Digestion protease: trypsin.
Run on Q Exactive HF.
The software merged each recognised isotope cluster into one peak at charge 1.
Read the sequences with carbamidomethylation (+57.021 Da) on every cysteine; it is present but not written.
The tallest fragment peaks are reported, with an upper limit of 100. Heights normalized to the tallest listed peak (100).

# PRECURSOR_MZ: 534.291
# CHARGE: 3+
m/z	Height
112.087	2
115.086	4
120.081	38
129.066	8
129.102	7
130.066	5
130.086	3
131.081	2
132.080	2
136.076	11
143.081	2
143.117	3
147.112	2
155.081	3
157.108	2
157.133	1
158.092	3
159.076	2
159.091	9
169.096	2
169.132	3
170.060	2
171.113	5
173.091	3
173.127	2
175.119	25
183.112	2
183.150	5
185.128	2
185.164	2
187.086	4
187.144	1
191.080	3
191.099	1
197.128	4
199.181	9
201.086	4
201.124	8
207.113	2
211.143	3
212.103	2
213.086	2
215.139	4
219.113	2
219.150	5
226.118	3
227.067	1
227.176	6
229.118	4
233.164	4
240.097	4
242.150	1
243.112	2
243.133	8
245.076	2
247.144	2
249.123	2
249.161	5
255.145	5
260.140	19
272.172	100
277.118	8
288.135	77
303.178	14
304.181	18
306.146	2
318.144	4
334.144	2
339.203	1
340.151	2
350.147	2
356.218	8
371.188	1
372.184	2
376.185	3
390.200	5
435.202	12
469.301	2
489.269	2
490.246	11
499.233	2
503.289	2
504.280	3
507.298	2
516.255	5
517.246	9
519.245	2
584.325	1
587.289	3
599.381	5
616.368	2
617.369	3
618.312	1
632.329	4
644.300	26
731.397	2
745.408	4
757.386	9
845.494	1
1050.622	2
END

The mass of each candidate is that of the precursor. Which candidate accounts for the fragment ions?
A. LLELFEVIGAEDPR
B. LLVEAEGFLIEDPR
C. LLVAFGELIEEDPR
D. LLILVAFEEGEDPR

The answer is LLELFEVIGAEDPR, option A. How many b and y ions does each candidate match? 9 for A, 3 for B, 3 for C and 3 for D.

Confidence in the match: very strong
Peak labels:
112.087	imm. R-NH3
120.081	imm. F
157.108	y(1)-H2O
158.092	y(1)-NH3
175.119	y(1)
199.181	a(2)
227.176	b(2)
242.150	internal-IGA
255.145	y(2)-NH3
272.172	y(2)
356.218	b(3)
376.185	internal-FEV
390.200	internal-ELF
469.301	b(4)
489.269	internal-LFEV
503.289	internal-LELF
519.245	internal-ELFE
616.368	b(5)
644.300	y(6)
745.408	b(6)
757.386	y(7)